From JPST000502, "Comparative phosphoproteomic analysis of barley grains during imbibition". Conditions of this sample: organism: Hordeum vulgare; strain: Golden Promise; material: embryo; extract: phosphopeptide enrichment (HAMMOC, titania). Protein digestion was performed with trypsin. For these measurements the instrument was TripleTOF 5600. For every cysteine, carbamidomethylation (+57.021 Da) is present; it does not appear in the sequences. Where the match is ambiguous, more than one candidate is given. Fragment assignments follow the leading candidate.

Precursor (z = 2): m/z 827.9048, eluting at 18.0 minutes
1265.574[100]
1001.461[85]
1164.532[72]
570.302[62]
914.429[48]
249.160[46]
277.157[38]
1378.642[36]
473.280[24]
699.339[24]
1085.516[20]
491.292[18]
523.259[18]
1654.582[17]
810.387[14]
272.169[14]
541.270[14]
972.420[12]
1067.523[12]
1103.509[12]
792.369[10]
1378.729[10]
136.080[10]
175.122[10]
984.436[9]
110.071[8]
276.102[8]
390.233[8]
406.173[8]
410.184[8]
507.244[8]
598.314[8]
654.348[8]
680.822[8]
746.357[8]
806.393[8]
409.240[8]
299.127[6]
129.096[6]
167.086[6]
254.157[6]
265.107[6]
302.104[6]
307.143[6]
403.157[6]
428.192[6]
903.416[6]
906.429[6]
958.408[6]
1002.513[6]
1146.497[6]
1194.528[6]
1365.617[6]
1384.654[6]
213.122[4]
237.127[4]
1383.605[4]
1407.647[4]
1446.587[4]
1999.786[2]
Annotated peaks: 175.12 = y1 | 249.16 = a2 | 272.17 = y2 | 277.16 = b2 | 390.23 = b3 | 473.28 = b4-H2O | 491.29 = b4 | 570.30 = y5 | 654.35 = b5 | 680.82 = y12-H2O++ | 699.34 = y6 | 810.39 = y7-NH3 | 914.43 = y8 | 984.44 = y9-NH3 | 1001.46 = y9 | 1067.52 = b9-H2O | 1085.52 = b9 | 1146.50 = y10-H2O | 1164.53 = y10 | 1265.57 = y11 | 1365.62 = b12-H2O | 1378.64 = y12
Proposed peptide: YLITYSSQEPSNPR 0.99
Modifications: none; Molecular formula: C73H111N19O25; Calculated mass: 1653.7999 Da; Intensity explained: 70%; Backbone bonds with an ion: 9 of 13; Order not shown by the fragments: Y1-L2, S7-Q8, P10-N12